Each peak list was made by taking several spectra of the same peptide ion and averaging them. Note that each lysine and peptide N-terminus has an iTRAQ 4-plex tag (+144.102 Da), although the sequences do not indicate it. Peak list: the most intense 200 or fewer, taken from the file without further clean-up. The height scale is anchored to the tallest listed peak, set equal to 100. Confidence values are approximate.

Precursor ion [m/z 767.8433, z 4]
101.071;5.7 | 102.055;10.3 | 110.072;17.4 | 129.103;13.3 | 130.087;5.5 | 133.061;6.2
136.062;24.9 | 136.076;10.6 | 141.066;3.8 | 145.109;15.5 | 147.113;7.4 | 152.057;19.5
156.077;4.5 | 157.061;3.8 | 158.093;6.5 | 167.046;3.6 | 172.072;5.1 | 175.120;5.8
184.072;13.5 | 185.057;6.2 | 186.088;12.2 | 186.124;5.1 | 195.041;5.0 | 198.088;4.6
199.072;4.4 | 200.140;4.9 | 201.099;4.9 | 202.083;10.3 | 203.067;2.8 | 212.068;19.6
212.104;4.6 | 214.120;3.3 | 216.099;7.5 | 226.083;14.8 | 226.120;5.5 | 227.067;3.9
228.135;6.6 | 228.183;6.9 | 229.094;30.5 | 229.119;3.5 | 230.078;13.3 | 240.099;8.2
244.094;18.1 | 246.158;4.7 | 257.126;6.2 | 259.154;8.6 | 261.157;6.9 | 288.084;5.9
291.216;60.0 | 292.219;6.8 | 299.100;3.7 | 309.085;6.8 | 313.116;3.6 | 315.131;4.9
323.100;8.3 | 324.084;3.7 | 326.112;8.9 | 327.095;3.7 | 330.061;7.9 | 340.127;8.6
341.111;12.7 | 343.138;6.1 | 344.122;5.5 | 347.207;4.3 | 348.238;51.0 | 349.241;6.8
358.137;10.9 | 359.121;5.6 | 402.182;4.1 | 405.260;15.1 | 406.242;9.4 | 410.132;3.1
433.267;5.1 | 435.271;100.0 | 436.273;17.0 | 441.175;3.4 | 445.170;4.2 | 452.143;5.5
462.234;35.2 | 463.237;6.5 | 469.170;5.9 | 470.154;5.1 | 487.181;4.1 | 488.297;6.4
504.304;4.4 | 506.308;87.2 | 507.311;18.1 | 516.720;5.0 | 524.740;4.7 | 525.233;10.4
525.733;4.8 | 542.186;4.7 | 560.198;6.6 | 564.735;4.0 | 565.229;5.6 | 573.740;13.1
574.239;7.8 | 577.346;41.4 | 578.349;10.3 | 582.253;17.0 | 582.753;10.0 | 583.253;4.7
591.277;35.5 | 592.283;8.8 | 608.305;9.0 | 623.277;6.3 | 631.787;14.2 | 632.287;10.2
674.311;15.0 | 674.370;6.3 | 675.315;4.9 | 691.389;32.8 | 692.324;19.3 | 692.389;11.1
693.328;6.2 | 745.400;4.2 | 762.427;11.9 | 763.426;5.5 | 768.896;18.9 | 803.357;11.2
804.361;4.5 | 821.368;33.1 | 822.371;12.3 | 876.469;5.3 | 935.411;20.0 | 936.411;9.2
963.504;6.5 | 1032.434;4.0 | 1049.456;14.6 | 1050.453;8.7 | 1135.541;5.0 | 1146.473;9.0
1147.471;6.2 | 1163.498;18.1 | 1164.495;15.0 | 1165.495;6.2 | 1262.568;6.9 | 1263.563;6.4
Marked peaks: 435.271 -> y3, 506.308 -> y4, 291.216 -> y1, 348.238 -> y2, 577.346 -> y5, 591.277 -> b4, 462.234 -> b3, 821.368 -> b6, 691.389 -> y6, 229.094 -> internal NN, 935.411 -> b7, 692.324 -> b5, 244.094 -> internal EN, 1163.498 -> b9, 507.311 -> y4 iso1, 436.273 -> y3 iso1, 145.109 -> intact tag, 1164.495 -> b9 iso1, 674.311 -> b5-18, 226.083 -> internal EN-18, 1049.456 -> b8, 184.072 -> internal SN-18, 822.371 -> b6 iso1, 186.088 -> internal AN, 762.427 -> y7, 803.357 -> b6-18, 692.389 -> y6 iso1, 358.137 -> internal ENN, 102.055 -> imm E, 202.083 -> internal SN, 578.349 -> y5 iso1, 936.411 -> b7 iso1, 1146.473 -> b9-17, 592.283 -> b4 iso1, 1050.453 -> b8 iso1, 340.127 -> internal ENN-18, 216.099 -> internal ASG, 1262.568 -> b10, 292.219 -> y1 iso1, 349.241 -> y2 iso1, 158.093 -> internal AN-28, 963.504 -> y9, 463.237 -> b3 iso1, 488.297 -> y4-18, 1263.563 -> b10 iso1, 257.126 -> internal ANA, 185.057 -> internal DS-18, 1165.495 -> b9 iso2, 1147.471 -> b9-17 iso1, 693.328 -> b5 iso1, 343.138 -> internal NNN, 763.426 -> y7 iso1, 876.469 -> y8, 186.124 -> internal NV-28, 172.072 -> internal NG, 201.099 -> internal NN-28, 675.315 -> b5-18 iso1, 315.131 -> internal NEA, 246.158 -> b1, 198.088 -> internal ASG-18, 804.361 -> b6-18 iso1, 347.207 -> b2, 745.400 -> y7-17, 487.181 -> internal ENNE, 1032.434 -> b8-17, 229.119 -> internal VE, 214.120 -> internal NV, 203.067 -> internal DS
Proposed peptides: {"TTDETENNNVENNEANGDSNANAASGK": "very strong"}
PTMs: only the fixed ones; Calculated monoisotopic mass: 3067.3442 Da; Matched intensity: 65%

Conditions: The sample was obtained from Plasmodium falciparum. For these spectra the fragmentation method was HCD.